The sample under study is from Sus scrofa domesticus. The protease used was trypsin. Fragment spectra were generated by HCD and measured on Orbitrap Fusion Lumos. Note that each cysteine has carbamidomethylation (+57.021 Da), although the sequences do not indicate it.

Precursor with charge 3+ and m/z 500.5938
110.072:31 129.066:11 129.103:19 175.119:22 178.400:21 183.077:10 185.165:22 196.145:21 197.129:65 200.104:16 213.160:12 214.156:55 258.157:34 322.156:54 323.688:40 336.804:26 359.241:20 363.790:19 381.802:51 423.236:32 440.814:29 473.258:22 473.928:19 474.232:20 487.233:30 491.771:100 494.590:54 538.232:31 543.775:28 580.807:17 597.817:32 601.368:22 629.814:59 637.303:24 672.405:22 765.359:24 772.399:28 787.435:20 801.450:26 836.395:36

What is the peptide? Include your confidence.
QIATLHAQVTDM[Oxidation]R, confident

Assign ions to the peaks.
imm. H 110.07, y1 175.12, internal AQ 200.10, a2 214.16, y2-CH4SO 258.16, y2 322.16, b6-H2O^2 323.69, b8-H2O^2 423.24, b9-NH3^2 473.26, y4-CH4SO 474.23, y8^2 487.23, parent-H2O^3 494.59, y4 538.23, y9^2 543.78, b11-H2O^2 580.81, y11-CH4SO^2 597.82, y11^2 629.81, y5 637.30, y6 765.36, y7-CH4SO 772.40, y7 836.40

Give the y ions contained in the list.
y1, y2, y4, y5, y6, y7, y8, y9 and y11.

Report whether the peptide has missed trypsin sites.
There are none.